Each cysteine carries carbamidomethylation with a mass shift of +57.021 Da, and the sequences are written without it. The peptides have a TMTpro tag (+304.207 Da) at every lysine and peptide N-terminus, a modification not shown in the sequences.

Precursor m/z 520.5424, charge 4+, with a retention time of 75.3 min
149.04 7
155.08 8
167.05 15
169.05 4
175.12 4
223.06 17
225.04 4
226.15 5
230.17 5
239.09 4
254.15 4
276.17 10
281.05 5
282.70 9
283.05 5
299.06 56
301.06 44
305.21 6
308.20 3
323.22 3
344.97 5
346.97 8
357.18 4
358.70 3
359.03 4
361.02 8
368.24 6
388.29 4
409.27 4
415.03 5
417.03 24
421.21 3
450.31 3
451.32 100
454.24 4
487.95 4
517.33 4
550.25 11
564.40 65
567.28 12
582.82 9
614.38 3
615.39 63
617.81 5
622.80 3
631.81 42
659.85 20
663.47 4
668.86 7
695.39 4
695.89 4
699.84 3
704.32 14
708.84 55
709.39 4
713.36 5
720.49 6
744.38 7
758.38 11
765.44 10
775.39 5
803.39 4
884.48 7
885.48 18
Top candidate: ART[Phospho]PPPEEPGVLK (0.98)
Mods: phosphorylation on T3
Precursor error: -0.8 ppm
Matched intensity: 56%
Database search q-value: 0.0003
Precursor neutral mass: 2078.140 Da
Residues whose order the peaks leave open: A1-T3, P6-E7
Fragment matches: internal PG 155.08; internal PGV 254.15; y_2(2+) 282.70; tag ion 305.21; b_3-H3PO4(2+) 308.20; b_3(2+) 357.18; y_5(2+) 409.27; internal PPPE 421.21; y_1 451.32; b_5(2+) 454.24; internal PPPEE 550.25; y_2 564.40; b_7(2+) 567.28; b_8-H3PO4(2+) 582.82; b_3-H3PO4 615.39; b_8-H2O(2+) 622.80; b_8(2+) 631.81; b_10-H3PO4(2+) 659.85; y_3 663.47; b_10-H2O(2+) 699.84; b_10(2+) 708.84; b_11-H3PO4(2+) 709.39; b_3 713.36; y_4 720.49; b_11(2+) 758.38

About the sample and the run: Experimental condition: fraction: 6. Cleavage enzyme: trypsin. Fragmentation: HCD.